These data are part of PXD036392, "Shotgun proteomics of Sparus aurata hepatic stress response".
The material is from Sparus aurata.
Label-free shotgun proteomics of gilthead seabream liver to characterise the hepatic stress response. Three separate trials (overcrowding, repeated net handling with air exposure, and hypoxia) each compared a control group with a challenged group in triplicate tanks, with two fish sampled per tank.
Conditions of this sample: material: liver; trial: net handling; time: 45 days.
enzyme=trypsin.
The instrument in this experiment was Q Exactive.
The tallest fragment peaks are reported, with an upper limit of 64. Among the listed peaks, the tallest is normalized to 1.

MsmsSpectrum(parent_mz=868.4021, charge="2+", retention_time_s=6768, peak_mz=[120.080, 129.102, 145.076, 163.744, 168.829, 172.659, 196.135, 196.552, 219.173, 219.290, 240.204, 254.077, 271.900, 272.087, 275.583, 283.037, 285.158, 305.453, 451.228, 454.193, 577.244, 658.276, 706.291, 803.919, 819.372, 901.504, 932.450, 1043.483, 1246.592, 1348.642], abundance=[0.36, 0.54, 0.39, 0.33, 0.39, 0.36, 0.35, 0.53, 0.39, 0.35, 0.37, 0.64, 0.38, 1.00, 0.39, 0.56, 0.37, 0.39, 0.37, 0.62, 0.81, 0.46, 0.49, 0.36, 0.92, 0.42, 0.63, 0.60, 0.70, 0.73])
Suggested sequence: DSSVTWQLLEGDEEK (confidence 0.90)
Chemical formula: C74H114N18O30
Intensity explained: 40%
Bonds covered: 5 of 14
Protein: Small RNA binding exonuclease protection factor La (SSB, A0A671YSQ5)
Position in protein: 297-311
Peak labels:
mz,ion
129.102,y1-H2O
272.087,b3-H2O
577.244,y5
658.276,b6-H2O
706.291,y6
819.372,y7
932.450,y8
1043.483,y9-NH3
1246.592,y10